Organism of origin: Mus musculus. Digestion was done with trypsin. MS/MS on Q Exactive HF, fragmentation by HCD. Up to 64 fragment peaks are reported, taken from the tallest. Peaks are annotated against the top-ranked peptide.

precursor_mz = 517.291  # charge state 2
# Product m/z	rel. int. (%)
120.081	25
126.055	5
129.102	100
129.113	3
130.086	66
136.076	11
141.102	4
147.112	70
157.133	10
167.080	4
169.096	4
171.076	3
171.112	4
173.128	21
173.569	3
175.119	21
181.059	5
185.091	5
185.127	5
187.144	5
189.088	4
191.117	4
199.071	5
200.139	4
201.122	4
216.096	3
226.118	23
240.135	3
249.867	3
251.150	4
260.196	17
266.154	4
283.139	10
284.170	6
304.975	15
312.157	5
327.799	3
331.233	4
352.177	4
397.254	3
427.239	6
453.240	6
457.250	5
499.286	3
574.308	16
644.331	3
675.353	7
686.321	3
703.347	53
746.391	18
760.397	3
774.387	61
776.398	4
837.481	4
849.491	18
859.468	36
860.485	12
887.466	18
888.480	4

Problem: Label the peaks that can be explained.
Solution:
y1 +K 147.112
y2 +I 260.196
y3 +A 331.233
b4 427.239
b5 +F 574.308
b6 +E 703.347
b6(2+) 352.177
b7 +A 774.387
b8 +I 887.466
y1-18 129.102
y1-17 130.086
y8-18 859.468
b6-17 686.321
a1 129.113
a6 675.353
a7 746.391
AI-28 internal 157.133
AI internal 185.127
immonium F 120.081

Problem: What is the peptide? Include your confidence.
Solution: RAQAFEAIK
Confidence in the match: good

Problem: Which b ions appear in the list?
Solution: b4, b5, b6, b7 and b8.

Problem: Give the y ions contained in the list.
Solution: y1, y2 and y3.